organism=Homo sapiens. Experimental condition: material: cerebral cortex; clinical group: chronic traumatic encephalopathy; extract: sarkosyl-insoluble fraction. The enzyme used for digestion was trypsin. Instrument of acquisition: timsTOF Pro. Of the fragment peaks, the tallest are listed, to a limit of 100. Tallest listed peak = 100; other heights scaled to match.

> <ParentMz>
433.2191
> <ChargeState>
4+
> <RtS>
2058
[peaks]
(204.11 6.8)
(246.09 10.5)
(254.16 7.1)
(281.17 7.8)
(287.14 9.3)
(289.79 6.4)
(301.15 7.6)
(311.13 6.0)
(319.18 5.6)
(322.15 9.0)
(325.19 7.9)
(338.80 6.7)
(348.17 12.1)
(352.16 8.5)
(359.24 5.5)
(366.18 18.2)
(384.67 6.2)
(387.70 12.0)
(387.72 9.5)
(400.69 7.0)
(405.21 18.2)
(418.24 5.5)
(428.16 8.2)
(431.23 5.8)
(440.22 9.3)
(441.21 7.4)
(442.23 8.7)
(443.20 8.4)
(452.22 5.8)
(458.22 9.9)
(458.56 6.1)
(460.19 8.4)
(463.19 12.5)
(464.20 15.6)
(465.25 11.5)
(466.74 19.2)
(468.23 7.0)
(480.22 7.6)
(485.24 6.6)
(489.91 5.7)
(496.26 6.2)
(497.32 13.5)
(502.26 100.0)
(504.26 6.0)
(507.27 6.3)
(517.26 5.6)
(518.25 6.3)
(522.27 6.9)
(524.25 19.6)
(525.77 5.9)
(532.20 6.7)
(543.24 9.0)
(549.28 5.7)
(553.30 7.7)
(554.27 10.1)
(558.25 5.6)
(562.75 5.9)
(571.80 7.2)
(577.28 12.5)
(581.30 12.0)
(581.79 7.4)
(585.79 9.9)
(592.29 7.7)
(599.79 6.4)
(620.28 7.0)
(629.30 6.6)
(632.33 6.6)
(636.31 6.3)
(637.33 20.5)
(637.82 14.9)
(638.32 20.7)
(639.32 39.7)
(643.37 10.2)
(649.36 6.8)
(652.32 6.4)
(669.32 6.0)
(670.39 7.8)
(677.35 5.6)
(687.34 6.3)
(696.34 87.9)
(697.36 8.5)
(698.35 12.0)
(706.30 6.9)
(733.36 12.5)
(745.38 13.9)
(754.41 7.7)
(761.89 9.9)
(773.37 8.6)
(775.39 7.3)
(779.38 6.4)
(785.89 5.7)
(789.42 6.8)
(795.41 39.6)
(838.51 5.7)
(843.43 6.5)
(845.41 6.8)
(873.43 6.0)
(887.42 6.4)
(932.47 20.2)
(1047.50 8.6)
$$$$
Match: AC(pam)LPNLDHVGHPTER
Estimated probability: 0.99
Mods: propionamide on C2
Calculated mass: 1728.8366 Da
Intensity explained: 45%
Bonds covered: 9 of 14
Source protein: NADH-cytochrome b5 reductase 3 (CYB5R3, P00387)
Taxon: Homo sapiens
Neutral mass: 1728.847 Da
Interpreted peaks:
y4 502.26
y6 696.34
y5 639.32
y7 795.41
y11++ iso1 638.32
y8 932.47
y9++ 524.25
y8++ 466.74
int. LDH 366.18
y3 405.21
y11++ 637.82
int. LDHV 465.25
b2 246.09
y8-NH3++ 458.22
y2-NH3 287.14
y9 1047.50
int. DHV 352.16
int. LPN 325.19
int. NLDH 480.22
y10-H2O++ 571.80
b8++ 468.23
y4-NH3 485.24
y11-NH3++ 629.30
y12-H2O++ 677.35